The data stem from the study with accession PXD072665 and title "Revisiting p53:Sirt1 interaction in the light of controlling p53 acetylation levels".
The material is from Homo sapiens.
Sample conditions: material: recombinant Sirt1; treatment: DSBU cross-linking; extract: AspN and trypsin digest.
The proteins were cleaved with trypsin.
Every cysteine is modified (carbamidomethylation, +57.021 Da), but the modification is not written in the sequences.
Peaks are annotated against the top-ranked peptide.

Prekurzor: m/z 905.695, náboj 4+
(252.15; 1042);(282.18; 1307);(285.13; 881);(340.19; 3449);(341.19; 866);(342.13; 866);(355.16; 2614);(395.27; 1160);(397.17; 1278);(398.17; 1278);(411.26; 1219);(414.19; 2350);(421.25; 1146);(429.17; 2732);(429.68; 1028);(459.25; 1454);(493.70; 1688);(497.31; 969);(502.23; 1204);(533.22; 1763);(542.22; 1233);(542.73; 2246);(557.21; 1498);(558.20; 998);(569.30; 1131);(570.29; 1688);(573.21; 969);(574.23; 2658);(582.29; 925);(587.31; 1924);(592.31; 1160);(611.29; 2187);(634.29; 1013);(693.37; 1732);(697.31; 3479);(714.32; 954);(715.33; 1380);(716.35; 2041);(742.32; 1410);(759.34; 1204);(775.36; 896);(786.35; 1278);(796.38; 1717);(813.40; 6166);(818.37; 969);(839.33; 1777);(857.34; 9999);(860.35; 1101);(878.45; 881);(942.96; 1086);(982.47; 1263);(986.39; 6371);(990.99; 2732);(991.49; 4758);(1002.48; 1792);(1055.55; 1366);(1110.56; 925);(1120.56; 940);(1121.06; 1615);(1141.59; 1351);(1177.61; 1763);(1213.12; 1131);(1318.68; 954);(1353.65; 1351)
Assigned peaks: 459.25 (y3 +FHR), 587.31 (y4 +Q), 716.35 (y5 +E), 813.40 (y6 +P), 990.99 (y16++), 1120.56 (y18++ +MK), 414.19 (b3 +CPR), 574.23 (b4 +C), 742.32 (b6 +PA), 857.34 (b7 +D), 429.17 (b7++), 986.39 (b8 +E), 493.70 (b8++), 542.22 (b9++ +P), 634.29 (b11++ +LA), 569.30 (y4-H2O), 570.29 (y4-NH3), 796.38 (y6-NH3), 982.47 (y16-NH3++), 397.17 (b3-NH3), 839.33 (b7-H2O), 533.22 (b9-H2O++), 714.32 (a6), 282.18 (internal PLA), 355.16 (internal PEQ), 582.29 (internal PRCPA), 697.31 (internal PRCPAD), 991.49 (y16++ M+1), 1121.06 (y18++ M+1)
Proposed peptides:
1. CPRCPADEPLAIMKPEIVFFGENLPEQFHR + a sodium ion in place of a proton (+21.982 Da) (site open) - 0.40
Neutral mass: 3618.751 Da